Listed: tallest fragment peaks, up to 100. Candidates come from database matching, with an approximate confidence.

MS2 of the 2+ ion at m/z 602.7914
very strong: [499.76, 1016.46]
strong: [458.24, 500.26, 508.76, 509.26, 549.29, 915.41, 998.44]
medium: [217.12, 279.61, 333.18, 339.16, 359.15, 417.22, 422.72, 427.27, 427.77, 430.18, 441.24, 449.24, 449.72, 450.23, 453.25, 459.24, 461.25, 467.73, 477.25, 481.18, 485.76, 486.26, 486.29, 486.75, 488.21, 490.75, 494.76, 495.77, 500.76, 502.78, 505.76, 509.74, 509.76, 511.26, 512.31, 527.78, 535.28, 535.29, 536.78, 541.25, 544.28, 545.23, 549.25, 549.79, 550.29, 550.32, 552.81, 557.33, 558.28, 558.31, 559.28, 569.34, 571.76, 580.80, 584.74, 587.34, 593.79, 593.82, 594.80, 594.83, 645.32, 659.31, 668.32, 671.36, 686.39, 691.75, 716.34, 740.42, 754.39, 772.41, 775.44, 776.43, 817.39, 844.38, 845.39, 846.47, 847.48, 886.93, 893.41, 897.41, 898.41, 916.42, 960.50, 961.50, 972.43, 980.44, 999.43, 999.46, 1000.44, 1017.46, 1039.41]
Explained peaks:
775.44: y_8
960.50: y_10 +NA
359.15: b_3 +DEN
430.18: b_4 +A
558.31: b_5 +K
659.31: b_6 +T
716.34: b_7 +G
844.38: b_8 +Q
915.41: b_9 +A
458.24: b_9(2+)
1016.46: b_10 +T
508.76: b_10(2+)
541.25: b_5-NH3
897.41: b_9-H2O
998.44: b_10-H2O
217.12: a_2
593.82: p-H2O(2+)
776.43: y_8 iso1
916.42: b_9 iso1
961.50: y_10 iso1
1017.46: b_10 iso1
Candidate: DENAKTGQATVA
Confidence in the match: near certain, 99%
Monoisotopic mass: 1203.5731 Da
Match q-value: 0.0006
Source protein: Phosphoglycerate kinase 1 (PGK1, P00558)
Residues: 293-304
Cleavage: one end was not made by the enzyme

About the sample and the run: The sample originates from Homo sapiens. Sample details: material: neural retina; clinical group: healthy (no visual impairment). Protease: chymotrypsin. Measurements were performed with timsTOF Pro 2 as the instrument. Fragment m/z values are accurate only to about 0.5.